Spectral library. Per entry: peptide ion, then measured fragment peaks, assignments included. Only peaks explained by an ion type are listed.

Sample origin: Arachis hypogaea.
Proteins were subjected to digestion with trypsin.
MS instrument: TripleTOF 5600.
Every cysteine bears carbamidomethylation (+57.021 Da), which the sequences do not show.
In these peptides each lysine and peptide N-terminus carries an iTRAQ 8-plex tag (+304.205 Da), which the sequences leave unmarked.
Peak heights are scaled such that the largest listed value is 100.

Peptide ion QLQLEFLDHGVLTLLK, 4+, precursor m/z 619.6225
(253.0935, 10) "internal DH" / (294.1526, 9) "internal HGV" / (305.2090, 12) "tag ion" / (405.2729, 9) "a1" / (433.2673, 73) "b1" / (451.3150, 100) "y1"
(546.3583, 28) "b2" / (564.4050, 26) "y2" / (674.4074, 28) "b3" / (787.4916, 9) "b4" / (890.9889, 13) "b13-H2O²⁺" / (1063.6051, 15) "b6"
(1291.7454, 30) "b8" / (1556.8756, 16) "a11" / (1584.8711, 16) "b11" / (1781.0088, 25) "b13-H2O"
Estimated probability: 0.99